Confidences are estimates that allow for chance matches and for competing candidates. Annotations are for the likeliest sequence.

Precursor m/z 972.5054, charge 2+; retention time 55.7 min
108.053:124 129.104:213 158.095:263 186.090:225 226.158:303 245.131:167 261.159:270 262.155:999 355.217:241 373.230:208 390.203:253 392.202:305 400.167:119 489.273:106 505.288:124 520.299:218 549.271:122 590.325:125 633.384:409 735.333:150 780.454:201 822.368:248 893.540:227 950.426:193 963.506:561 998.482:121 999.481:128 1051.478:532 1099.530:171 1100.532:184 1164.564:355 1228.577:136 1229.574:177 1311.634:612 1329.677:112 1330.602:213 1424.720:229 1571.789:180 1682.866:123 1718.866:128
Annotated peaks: 262.155 is y2, 1311.634 is y12, 963.506 is parent-H2O 2+, 1051.478 is y10, 633.384 is b5, 1164.564 is y11, 392.202 is internal-PFF, 226.158 is b2, 158.095 is y1-NH3, 822.368 is y8, 355.217 is b3-H2O, 1424.720 is y13, 893.540 is b7, 520.299 is b4, 373.230 is b3, 780.454 is b6, 950.426 is y9, 1571.789 is y14, 245.131 is internal-PF, 735.333 is y7, 1718.866 is y15, 505.288 is internal-PFFI, 1682.866 is b15, 549.271 is y5
Match: KPFFIFLTQSGETADSR
Assignment confidence: highly likely, 90%
PTMs: none
Formula: C89H134N22O27
Theoretical neutral mass: 1942.9789 Da
Precursor mass error: +8.9 ppm
Cleavages seen: 11 of 16
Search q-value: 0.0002
Measured neutral mass: 1942.996 Da

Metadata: Experimental condition: material: bacterial cells; medium: meat simulation medium; time: exponential growth phase. Protein digestion was performed with trypsin. Spectra from Q Exactive HF-X, fragmentation method HCD.